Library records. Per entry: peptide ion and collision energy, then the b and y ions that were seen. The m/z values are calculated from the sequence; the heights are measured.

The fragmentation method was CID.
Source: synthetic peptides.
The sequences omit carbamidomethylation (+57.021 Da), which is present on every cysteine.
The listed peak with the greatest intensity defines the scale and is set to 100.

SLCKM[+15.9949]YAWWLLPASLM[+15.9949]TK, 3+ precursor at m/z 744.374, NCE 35
[245.128]=1 <b4++>
[248.160]=1 <y2>
[298.160]=1 <y5++>
[333.678]=1 <y6++>
[361.154]=1 <b3>
[382.205]=7 <y7++>
[395.196]=2 <y3>
[400.177]=1 <b6++>
[438.747]=4 <y8++>
[489.249]=2 <b4>
[495.289]=1 <y9++>
[508.280]=3 <y4>
[528.736]=2 <b8++>
[588.328]=5 <y10++>
[595.312]=5 <y5>
[636.284]=3 <b5>
[666.349]=7 <y6>
[678.317]=43 <b10++>
[681.368]=12 <y11++>
[716.886]=19 <y12++>
[763.402]=100 <y7>
[783.386]=4 <b12++>
[798.418]=1 <y13++>
[799.348]=3 <b6>
[818.904]=3 <b13++>
[862.420]=5 <b14++>
[870.385]=4 <b7>
[876.486]=20 <y8>
[918.962]=3 <b15++>
[935.983]=3 <y15++>
[989.570]=6 <y9>
[1015.999]=5 <y16++>
[1043.004]=5 <b17++>
[1056.464]=7 <b8>
[1072.541]=1 <y17++>
[1175.649]=1 <y10>
[1242.543]=1 <b9>
[1355.628]=1 <b10>
[1361.729]=1 <y11>
[1432.766]=1 <y12>
[1468.712]=3 <b11>

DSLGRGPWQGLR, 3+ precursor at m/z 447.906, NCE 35
[173.116]=1 <y3++>
[175.119]=8 <y1>
[203.066]=11 <b2>
[237.145]=1 <y4++>
[265.140]=1 <b5++>
[288.203]=2 <y2>
[316.150]=5 <b3>
[330.185]=1 <y5++>
[342.177]=1 <b7++>
[345.224]=17 <y3>
[373.172]=1 <b4>
[378.711]=1 <y6++>
[407.222]=4 <y7++>
[435.217]=9 <b8++>
[473.283]=7 <y4>
[485.272]=5 <y8++>
[499.246]=10 <b9++>
[513.783]=100 <y9++>
[527.757]=1 <b10++>
[529.273]=1 <b5>
[570.325]=66 <y10++>
[584.299]=1 <b11++>
[586.294]=1 <b6>
[613.841]=1 <y11++>
[659.362]=1 <y5>
[683.347]=1 <b7>
[756.415]=1 <y6>
[813.437]=1 <y7>
[869.426]=1 <b8>
[1054.506]=1 <b10>

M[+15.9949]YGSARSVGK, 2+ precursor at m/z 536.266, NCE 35
[204.134]=20 <y2>
[273.672]=1 <y5++>
[303.203]=4 <y3>
[309.190]=1 <y6++>
[311.106]=34 <b2>
[368.127]=15 <b3>
[381.217]=27 <y8++>
[385.169]=9 <b7++>
[390.235]=10 <y4>
[434.703]=3 <b8++>
[462.749]=26 <y9++>
[463.213]=26 <b9++>
[526.197]=19 <b5>
[546.336]=11 <y5>
[617.373]=25 <y6>
[682.298]=7 <b6>
[704.405]=22 <y7>
[761.426]=100 <y8>
[769.330]=3 <b7>
[868.398]=47 <b8>
[924.490]=19 <y9>
[925.420]=30 <b9>

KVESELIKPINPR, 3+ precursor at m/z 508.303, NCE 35
[175.119]=1 <y1>
[193.611]=1 <y3++>
[228.171]=1 <b2>
[250.153]=1 <y4++>
[272.172]=2 <y2>
[287.148]=1 <b5++>
[298.679]=17 <y5++>
[357.213]=1 <b3>
[362.727]=11 <y6++>
[386.215]=5 <y3>
[419.269]=1 <y7++>
[444.245]=1 <b4>
[475.811]=11 <y8++>
[499.299]=5 <y4>
[512.805]=1 <b9++>
[540.332]=2 <y9++>
[569.348]=1 <b10++>
[573.288]=4 <b5>
[583.848]=11 <y10++>
[596.352]=79 <y5>
[626.369]=1 <b11++>
[648.370]=63 <y11++>
[686.372]=6 <b6>
[697.904]=100 <y12++>
[724.446]=9 <y6>
[799.456]=25 <b7>
[837.531]=2 <y7>
[927.551]=3 <b8>
[950.615]=1 <y8>
[1024.604]=1 <b9>
[1079.657]=1 <y9>
[1137.688]=1 <b10>
[1166.689]=1 <y10>

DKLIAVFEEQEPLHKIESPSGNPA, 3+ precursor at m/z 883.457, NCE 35
[271.171]=1 <b5++>
[301.151]=1 <y3>
[357.213]=4 <b3>
[358.172]=1 <y4>
[394.239]=1 <b7++>
[445.204]=1 <y5>
[470.297]=7 <b4>
[500.259]=1 <y10++>
[523.282]=1 <b9++>
[541.334]=4 <b5>
[542.257]=7 <y6>
[568.788]=1 <y11++>
[587.311]=1 <b10++>
[625.330]=1 <y12++>
[629.289]=8 <y7>
[640.403]=10 <b6>
[651.832]=1 <b11++>
[673.857]=4 <y13++>
[700.359]=1 <b12++>
[738.378]=1 <y14++>
[756.901]=1 <b13++>
[758.332]=2 <y8>
[787.471]=3 <b7>
[802.407]=3 <y15++>
[825.430]=4 <b14++>
[866.929]=3 <y16++>
[871.416]=2 <y9>
[889.478]=1 <b15++>
[916.514]=2 <b8>
[931.450]=7 <y17++>
[999.511]=4 <y10>
[1004.984]=32 <y18++>
[1010.541]=17 <b17++>
[1045.556]=7 <b9>
[1054.057]=10 <b18++>
[1054.518]=38 <y19++>
[1090.037]=62 <y20++>
[1102.583]=3 <b19++>
[1136.569]=2 <y11>
[1146.579]=56 <y21++>
[1173.615]=3 <b10>
[1174.610]=9 <b21++>
[1203.121]=47 <y22++>
[1231.632]=100 <b22++>
[1249.654]=1 <y12>
[1267.168]=1 <y23++>
[1280.158]=1 <b23++>
[1302.658]=5 <b11>
[1346.706]=3 <y13>
[1399.710]=1 <b12>
[1475.749]=1 <y14>
[1512.794]=1 <b13>
[1603.807]=1 <y15>
[1649.853]=1 <b14>
[1732.850]=1 <y16>
[1777.948]=1 <b15>
[1861.893]=1 <y17>
[1891.032]=1 <b16>

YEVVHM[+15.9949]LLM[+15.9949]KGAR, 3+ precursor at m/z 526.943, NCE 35
[152.092]=1 <y3++>
[175.119]=3 <y1>
[216.140]=1 <y4++>
[246.156]=1 <y2>
[289.658]=2 <y5++>
[293.113]=36 <b2>
[303.178]=5 <y3>
[314.658]=1 <b5++>
[346.200]=2 <y6++>
[388.176]=1 <b6++>
[392.182]=14 <b3>
[431.272]=7 <y4>
[444.718]=7 <b7++>
[476.259]=12 <y8++>
[491.250]=7 <b4>
[501.260]=5 <b8++>
[544.789]=26 <y9++>
[574.778]=1 <b9++>
[578.308]=8 <y5>
[594.323]=45 <y10++>
[628.309]=4 <b5>
[638.825]=3 <b10++>
[643.857]=100 <y11++>
[667.336]=5 <b11++>
[691.392]=3 <y6>
[702.854]=2 <b12++>
[708.379]=18 <y12++>
[775.344]=1 <b6>
[804.476]=3 <y7>
[888.428]=4 <b7>
[951.511]=2 <y8>
[1001.512]=1 <b8>
[1088.570]=1 <y9>
[1148.548]=1 <b9>
[1276.643]=1 <b10>
[1286.707]=1 <y11>

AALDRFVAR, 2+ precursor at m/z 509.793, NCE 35
[175.119]=17 <y1>
[246.156]=6 <y2>
[256.166]=1 <b3>
[264.150]=1 <b5++>
[324.701]=100 <y5++>
[337.685]=1 <b6++>
[345.224]=6 <y3>
[371.193]=2 <b4>
[382.214]=4 <y6++>
[387.219]=1 <b7++>
[422.737]=1 <b8++>
[438.756]=5 <y7++>
[474.275]=7 <y8++>
[492.293]=23 <y4>
[527.294]=6 <b5>
[648.394]=1 <y5>
[674.362]=3 <b6>
[763.421]=1 <y6>
[773.430]=14 <b7>
[844.468]=29 <b8>
[876.505]=1 <y7>

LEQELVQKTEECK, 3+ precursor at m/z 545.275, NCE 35
[243.134]=11 <b2>
[307.143]=3 <y2>
[333.642]=1 <y5++>
[371.193]=2 <b3>
[397.689]=2 <y6++>
[436.186]=2 <y3>
[461.719]=2 <y7++>
[484.774]=1 <b8++>
[500.235]=1 <b4>
[511.253]=6 <y8++>
[565.229]=2 <y4>
[567.795]=3 <y9++>
[599.819]=1 <b10++>
[613.319]=1 <b5>
[632.316]=8 <y10++>
[664.341]=2 <b11++>
[666.276]=3 <y5>
[696.345]=100 <y11++>
[712.388]=1 <b6>
[744.356]=1 <b12++>
[760.867]=21 <y12++>
[794.371]=1 <y6>
[840.446]=1 <b7>
[922.430]=1 <y7>
[968.541]=1 <b8>
[1021.498]=1 <y8>
[1069.589]=1 <b9>
[1134.582]=1 <y9>
[1198.631]=1 <b10>
[1263.625]=1 <y10>
[1327.674]=1 <b11>

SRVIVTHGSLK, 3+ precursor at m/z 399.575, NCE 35
[147.113]=2 <y1>
[172.108]=1 <b3++>
[174.118]=1 <y3++>
[244.140]=1 <b2>
[260.197]=1 <y2>
[271.158]=4 <y5++>
[278.184]=1 <b5++>
[321.682]=2 <y6++>
[328.708]=100 <b6++>
[343.209]=1 <b3>
[347.229]=1 <y3>
[371.216]=2 <y7++>
[404.250]=1 <y4>
[425.748]=1 <b8++>
[456.293]=3 <b4>
[469.264]=5 <b9++>
[477.293]=2 <y9++>
[525.806]=7 <b10++>
[541.309]=5 <y5>
[555.343]=3 <y10++>
[555.361]=3 <b5>
[642.357]=2 <y6>
[656.409]=14 <b6>
[741.425]=1 <y7>
[793.468]=1 <b7>
[850.489]=1 <b8>
[854.509]=1 <y8>
[937.521]=1 <b9>

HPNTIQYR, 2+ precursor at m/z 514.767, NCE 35
[175.119]=6 <y1>
[235.119]=41 <b2>
[282.150]=1 <b5++>
[338.182]=3 <y2>
[346.180]=1 <b6++>
[349.162]=1 <b3>
[427.711]=1 <b7++>
[446.238]=100 <y7++>
[450.210]=2 <b4>
[466.241]=4 <y3>
[579.325]=16 <y4>
[680.373]=22 <y5>
[691.352]=2 <b6>
[794.416]=49 <y6>
[854.416]=5 <b7>
[891.468]=24 <y7>

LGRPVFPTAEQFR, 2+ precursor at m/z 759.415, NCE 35
[322.187]=1 <y2>
[327.214]=22 <b3>
[335.705]=1 <b6++>
[376.190]=1 <y6++>
[384.232]=1 <b7++>
[424.717]=1 <y7++>
[434.756]=1 <b8++>
[450.246]=15 <y3>
[470.274]=2 <b9++>
[498.251]=1 <y8++>
[523.335]=3 <b5>
[534.795]=1 <b10++>
[547.785]=1 <y9++>
[579.289]=2 <y4>
[596.311]=3 <y10++>
[598.825]=3 <b11++>
[650.326]=4 <y5>
[670.404]=15 <b6>
[672.359]=3 <b12++>
[674.362]=7 <y11++>
[702.873]=4 <y12++>
[751.373]=15 <y6>
[767.456]=1 <b7>
[848.426]=27 <y7>
[868.504]=3 <b8>
[939.541]=7 <b9>
[995.495]=17 <y8>
[1068.584]=23 <b10>
[1094.563]=3 <y9>
[1191.616]=100 <y10>
[1196.642]=7 <b11>

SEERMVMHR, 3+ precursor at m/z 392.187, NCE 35
[156.593]=1 <y2++>
[175.119]=5 <y1>
[217.082]=8 <b2>
[222.113]=4 <y3++>
[251.616]=2 <b4++>
[271.647]=2 <y4++>
[312.178]=13 <y2>
[317.137]=3 <b5++>
[337.167]=2 <y5++>
[346.124]=2 <b3>
[366.671]=6 <b6++>
[415.218]=10 <y6++>
[432.191]=3 <b7++>
[443.218]=31 <y3>
[479.739]=100 <y7++>
[500.721]=4 <b8++>
[502.226]=4 <b4>
[542.287]=4 <y4>
[544.260]=20 <y8++>
[633.266]=7 <b5>
[673.327]=1 <y5>
[732.334]=5 <b6>
[863.375]=1 <b7>

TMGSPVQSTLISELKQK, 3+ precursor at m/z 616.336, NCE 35
[202.137]=1 <y3++>
[233.095]=20 <b2>
[258.679]=1 <y4++>
[275.171]=1 <y2>
[290.117]=2 <b3>
[323.200]=1 <y5++>
[366.716]=1 <y6++>
[377.149]=6 <b4>
[403.266]=1 <y3>
[423.258]=1 <y7++>
[474.202]=1 <b5>
[516.350]=2 <y4>
[530.324]=1 <y9++>
[573.270]=1 <b6>
[637.869]=3 <y11++>
[645.393]=1 <y5>
[687.404]=2 <y12++>
[732.425]=2 <y6>
[735.930]=39 <y13++>
[786.919]=1 <b15++>
[788.361]=1 <b8>
[807.957]=100 <y15++>
[845.509]=2 <y7>
[850.948]=1 <b16++>
[873.477]=14 <y16++>
[889.408]=1 <b9>
[958.593]=1 <y8>
[1002.492]=1 <b10>
[1059.641]=1 <y9>
[1115.577]=1 <b11>
[1146.673]=1 <y10>
[1202.609]=1 <b12>
[1274.731]=1 <y11>
[1331.651]=1 <b13>
[1373.800]=1 <y12>
[1444.735]=1 <b14>
[1470.853]=1 <y13>
[1557.885]=1 <y14>